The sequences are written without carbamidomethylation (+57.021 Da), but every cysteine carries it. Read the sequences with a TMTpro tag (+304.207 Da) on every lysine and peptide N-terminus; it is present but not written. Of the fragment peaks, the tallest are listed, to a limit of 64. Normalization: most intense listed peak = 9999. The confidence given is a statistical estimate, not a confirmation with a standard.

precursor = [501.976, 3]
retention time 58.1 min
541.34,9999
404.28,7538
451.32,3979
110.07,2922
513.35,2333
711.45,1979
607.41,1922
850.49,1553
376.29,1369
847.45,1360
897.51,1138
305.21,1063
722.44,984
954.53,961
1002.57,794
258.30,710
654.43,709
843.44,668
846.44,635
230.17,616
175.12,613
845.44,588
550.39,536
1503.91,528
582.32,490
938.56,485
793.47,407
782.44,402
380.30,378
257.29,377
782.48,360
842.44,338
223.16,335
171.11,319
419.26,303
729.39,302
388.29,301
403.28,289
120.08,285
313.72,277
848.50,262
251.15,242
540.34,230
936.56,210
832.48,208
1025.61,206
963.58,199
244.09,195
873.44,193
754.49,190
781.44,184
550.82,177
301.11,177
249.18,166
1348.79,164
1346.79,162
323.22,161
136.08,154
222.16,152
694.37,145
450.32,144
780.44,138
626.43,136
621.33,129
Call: VHIGADGVK 99%
Modifications: only the fixed ones
Elemental formula: C55[13C]14H116N14[15N]4O18
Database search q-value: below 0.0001
Precursor neutral mass: 1502.906 Da
Order taken from the database: none
Peak annotations: 451.32 is y(1) | 550.39 is y(2) | 607.41 is y(3) | 722.44 is y(4) | 793.47 is y(5) | 850.49 is y(6) | 963.58 is y(7) | 550.82 is y(8)++ | 404.28 is b(1) | 541.34 is b(2) | 654.43 is b(3) | 711.45 is b(4) | 782.48 is b(5) | 897.51 is b(6) | 954.53 is b(7) | 832.48 is y(6)-H2O | 376.29 is a(1) | 513.35 is a(2) | 626.43 is a(3) | 754.49 is a(5) | 1503.91 is precursor | 171.11 is internal IG | 223.16 is internal HI-CO | 244.09 is internal GAD | 251.15 is internal HI | 301.11 is internal GADG | 110.07 is Imm-H | 305.21 is whole tag

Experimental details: The sample was prepared from Mus musculus. Protein digestion was performed with trypsin. Run on Orbitrap Fusion Lumos.